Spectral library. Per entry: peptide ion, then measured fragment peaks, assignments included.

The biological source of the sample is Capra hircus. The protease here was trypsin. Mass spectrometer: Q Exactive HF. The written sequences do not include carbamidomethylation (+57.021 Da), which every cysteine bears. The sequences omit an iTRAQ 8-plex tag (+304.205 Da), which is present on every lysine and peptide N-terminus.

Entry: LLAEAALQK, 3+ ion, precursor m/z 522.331
101.071	16	imm(Q)
102.055	40	imm(E)
110.071	11	?
129.103	11	?
136.076	15	?
139.087	16	?
141.093	19	?
141.104	12	?
143.108	10	?
145.101	19	?
147.109	34	?
149.116	22	?
153.108	10	?
157.134	9	?
159.105	9	?
163.111	9	?
201.087	23	int(AE)
201.183	64	?
203.183	38	?
205.190	27	?
219.193	56	?
221.194	57	?
223.201	42	?
227.416	14	?
233.132	11	?
281.186	21	?
302.163	13	?
304.170	12	?
305.208	28	tag ion
418.293	86	b1
451.314	84	y1
503.385	13	a2
531.376	67	b2
561.364	10	y2-H2O
562.349	38	y2-NH3
579.376	20	y2
602.414	72	b3
731.456	100	b4
802.492	56	b5
873.533	21	b6
Estimated confidence: 99%

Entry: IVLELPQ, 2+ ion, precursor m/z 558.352
101.071	2	imm(Q)
102.055	9	imm(E)
110.072	5	?
122.505	2	?
130.050	10	y1-NH3
136.075	3	?
139.087	2	?
141.094	7	?
143.108	3	?
145.101	11	?
147.076	55	y1
147.110	7	?
153.108	2	?
163.111	2	?
171.497	2	?
183.150	2	int(LP-CO)
199.108	2	?
201.182	4	?
203.185	4	?
211.144	4	int(LP)
212.343	2	?
219.194	6	?
227.102	12	y2-NH3
227.428	4	?
244.129	100	y2
304.223	3	?
305.208	15	?
325.894	2	?
357.218	2	y3
390.299	8	a1
417.303	2	?
418.292	52	b1
451.314	4	?
489.369	5	a2
517.361	36	b2
602.448	3	a3
630.445	23	b3
731.491	5	a4
759.490	24	b4
872.574	2	b5
Estimated confidence: 99%